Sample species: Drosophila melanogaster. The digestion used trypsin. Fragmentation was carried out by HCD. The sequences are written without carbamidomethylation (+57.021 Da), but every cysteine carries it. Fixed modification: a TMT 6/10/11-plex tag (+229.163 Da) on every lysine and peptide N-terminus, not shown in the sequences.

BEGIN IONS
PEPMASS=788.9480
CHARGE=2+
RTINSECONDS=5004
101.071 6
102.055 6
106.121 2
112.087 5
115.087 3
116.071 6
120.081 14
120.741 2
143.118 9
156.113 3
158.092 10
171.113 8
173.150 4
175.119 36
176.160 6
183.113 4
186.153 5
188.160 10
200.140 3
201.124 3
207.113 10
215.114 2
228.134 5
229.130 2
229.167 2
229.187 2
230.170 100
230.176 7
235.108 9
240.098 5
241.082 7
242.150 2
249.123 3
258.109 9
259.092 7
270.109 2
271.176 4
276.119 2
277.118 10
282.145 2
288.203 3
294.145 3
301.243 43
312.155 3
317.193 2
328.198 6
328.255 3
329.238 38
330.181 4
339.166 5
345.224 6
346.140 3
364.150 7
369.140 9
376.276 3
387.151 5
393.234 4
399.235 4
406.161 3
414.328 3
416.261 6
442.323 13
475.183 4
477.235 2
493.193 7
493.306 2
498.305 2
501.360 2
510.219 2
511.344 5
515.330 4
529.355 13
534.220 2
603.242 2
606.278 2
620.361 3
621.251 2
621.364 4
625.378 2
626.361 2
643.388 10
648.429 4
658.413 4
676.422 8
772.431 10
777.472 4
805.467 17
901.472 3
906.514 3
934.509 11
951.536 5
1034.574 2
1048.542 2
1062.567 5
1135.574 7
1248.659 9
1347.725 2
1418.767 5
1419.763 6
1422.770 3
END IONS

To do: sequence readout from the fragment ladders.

Precursor at m/z 788.9480 and 2+, hence neutral mass 1575.881 Da.

y-ion ladder, read starting at the C-terminus, from H2O plus a proton (19.018):
y1 175.119: +156.101 = R
y2 288.203: +113.084 = L/I
y3 345.224: +57.021 = G
y4 416.261: +71.037 = A
y5 515.330: +99.069 = V
y6 643.388: +128.058 = Q
y7 772.431: +129.043 = E
y8 901.472: +129.041 = E
y9 1048.542: +147.070 = F
y10 1135.574: +87.032 = S
y11 1248.659: +113.085 = L/I
MH+ minus the last y ion: 328.23 = V with the terminal +229.16

b-ion series, N-terminus onward, starting at 1.007 (a proton):
b1 329.238: +328.231 = V with the terminal +229.16
b2 442.323: +113.085 = L/I
b3 529.355: +87.032 = S
b4 676.422: +147.067 = F
b5 805.467: +129.045 = E
b6 934.509: +129.042 = E
b7 1062.567: +128.058 = Q

Spectrum assigned to VISFEEQVAGIR (calc. 1575.882 Da). These steps cannot tell L from I.

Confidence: 0.99
Peak labels: 101.071 (Imm-Q) | 102.055 (Imm-E) | 112.087 (Imm-R-NH3) | 120.081 (Imm-F) | 143.118 (int(VA-CO)) | 158.092 (y1-NH3) | 171.113 (int(VA)) | 175.119 (y1) | 183.113 (int(IS-H2O)) | 200.140 (int(QV-CO)) | 201.124 (int(IS)) | 207.113 (int(SF-CO)) | 228.134 (int(QV)) | 230.170 (cleaved tag) | 235.108 (int(SF)) | 240.098 (int(EQ-H2O)) | 241.082 (int(EE-H2O)) | 242.150 (int(AGI)) | 249.123 (int(FE-CO)) | 258.109 (int(EQ)) | 259.092 (int(EE)) | 271.176 (y2-NH3) | 277.118 (int(FE)) | 288.203 (y2) | 301.243 (a1) | 328.198 (y3-NH3) | 329.238 (b1) | 345.224 (y3) | 346.140 (int(SFE-H2O)) | 364.150 (int(SFE)) | 369.140 (int(EEQ-H2O)) | 387.151 (int(EEQ)) | 399.235 (y4-NH3) | 406.161 (int(FEE)) | 414.328 (a2) | 416.261 (y4) | 442.323 (b2) | 477.235 (int(ISFE)) | 493.193 (int(SFEE)) | 498.305 (y5-NH3) | 501.360 (a3) | 511.344 (b3-H2O) | 515.330 (y5) | 529.355 (b3) | 534.220 (int(FEEQ)) | 626.361 (y6-NH3) | 643.388 (y6) | 648.429 (a4) | 658.413 (b4-H2O) | 676.422 (b4) | 772.431 (y7) | 777.472 (a5) | 805.467 (b5) | 901.472 (y8) | 906.514 (a6) | 934.509 (b6) | 1034.574 (a7) | 1048.542 (y9) | 1062.567 (b7) | 1135.574 (y10) | 1248.659 (y11)